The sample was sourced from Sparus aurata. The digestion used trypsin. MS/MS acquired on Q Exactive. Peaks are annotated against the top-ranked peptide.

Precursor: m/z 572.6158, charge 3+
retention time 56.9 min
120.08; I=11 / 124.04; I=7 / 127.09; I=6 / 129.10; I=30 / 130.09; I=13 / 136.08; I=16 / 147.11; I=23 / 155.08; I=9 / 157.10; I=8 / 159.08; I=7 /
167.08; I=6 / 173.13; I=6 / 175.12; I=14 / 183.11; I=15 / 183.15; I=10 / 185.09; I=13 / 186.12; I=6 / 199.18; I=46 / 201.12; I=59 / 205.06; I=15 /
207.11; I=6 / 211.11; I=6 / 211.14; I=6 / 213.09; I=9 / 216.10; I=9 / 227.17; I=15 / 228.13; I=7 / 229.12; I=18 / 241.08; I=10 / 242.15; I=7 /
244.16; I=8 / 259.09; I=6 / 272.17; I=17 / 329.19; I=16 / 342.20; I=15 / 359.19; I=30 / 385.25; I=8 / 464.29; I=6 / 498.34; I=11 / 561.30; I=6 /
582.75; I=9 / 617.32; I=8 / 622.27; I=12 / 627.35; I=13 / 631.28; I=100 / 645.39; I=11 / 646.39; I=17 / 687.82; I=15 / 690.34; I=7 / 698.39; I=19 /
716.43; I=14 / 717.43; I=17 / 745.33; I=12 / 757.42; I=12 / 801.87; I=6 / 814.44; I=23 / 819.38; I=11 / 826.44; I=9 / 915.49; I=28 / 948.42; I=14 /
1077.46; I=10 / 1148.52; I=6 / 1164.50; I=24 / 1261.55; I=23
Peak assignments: 129.10: y1-H2O, 130.09: y1-NH3, 147.11: y1, 199.18: a2, 227.17: b2, 342.20: b3, 561.30: y4, 582.75: y9²⁺, 622.27: y10-H2O²⁺, 631.28: y10²⁺, 687.82: y11²⁺, 690.34: y5, 745.33: y12²⁺, 801.87: y13²⁺, 819.38: y6, 948.42: y7, 1077.46: y8, 1164.50: y9, 1261.55: y10
Ranked matches:
1) ILDLPSEEEEEREK (confident)
Precursor mass error: -0.3 ppm; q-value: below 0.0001; Protein: Serrate RNA effector molecule homolog (Arabidopsis) (SRRT, A0A671W934); Position in protein: 281-294; Organism: Sparus aurata; Order taken from the database: E11-E13
Likely also present: EVTGGSDLLPR/2 at m/z 572.30, with 175.12: y1, 229.12: b2, 272.17: y2, 385.25: y3, 498.34: y4, 757.42: y7, 814.44: y8, 915.49: y9